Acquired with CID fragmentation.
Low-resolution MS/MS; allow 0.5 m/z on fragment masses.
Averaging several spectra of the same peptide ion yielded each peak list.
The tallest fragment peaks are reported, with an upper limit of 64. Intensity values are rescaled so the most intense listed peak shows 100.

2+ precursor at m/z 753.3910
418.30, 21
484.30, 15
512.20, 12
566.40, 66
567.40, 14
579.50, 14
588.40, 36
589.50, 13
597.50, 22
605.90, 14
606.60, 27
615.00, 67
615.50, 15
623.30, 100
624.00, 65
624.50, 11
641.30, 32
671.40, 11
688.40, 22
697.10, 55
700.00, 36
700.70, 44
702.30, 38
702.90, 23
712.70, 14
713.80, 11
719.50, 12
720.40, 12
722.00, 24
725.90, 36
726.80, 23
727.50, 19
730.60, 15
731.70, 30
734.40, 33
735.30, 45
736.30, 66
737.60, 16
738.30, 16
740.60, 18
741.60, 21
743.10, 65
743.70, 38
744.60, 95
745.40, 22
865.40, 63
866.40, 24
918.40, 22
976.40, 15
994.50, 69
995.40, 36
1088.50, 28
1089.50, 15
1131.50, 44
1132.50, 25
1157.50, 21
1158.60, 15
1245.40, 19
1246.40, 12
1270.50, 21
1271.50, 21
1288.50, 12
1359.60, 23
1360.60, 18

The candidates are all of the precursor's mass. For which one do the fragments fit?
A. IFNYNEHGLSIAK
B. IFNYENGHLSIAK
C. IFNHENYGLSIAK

IFNHENYGLSIAK, labeled C.

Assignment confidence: 0.99
Annotated peaks: 418.30 y4, 588.40 y6, 865.40 y8, 994.50 y9, 1131.50 y10, 566.40 y10^2+, 697.10 y12^2+, 512.20 b4, 641.30 b5, 918.40 b7, 1088.50 b9, 1288.50 b11, 1359.60 b12, 738.30 b6-17, 1157.50 b10-18, 484.30 a4, 623.30 b5-18 or y11^2+, 744.60 precursor-18^2+, 589.50 y6 M+1, 866.40 y8 M+1, 995.40 y9 M+1, 1089.50 b9 M+1, 1132.50 y10 M+1, 1158.60 b10-18 M+1, 1360.60 b12 M+1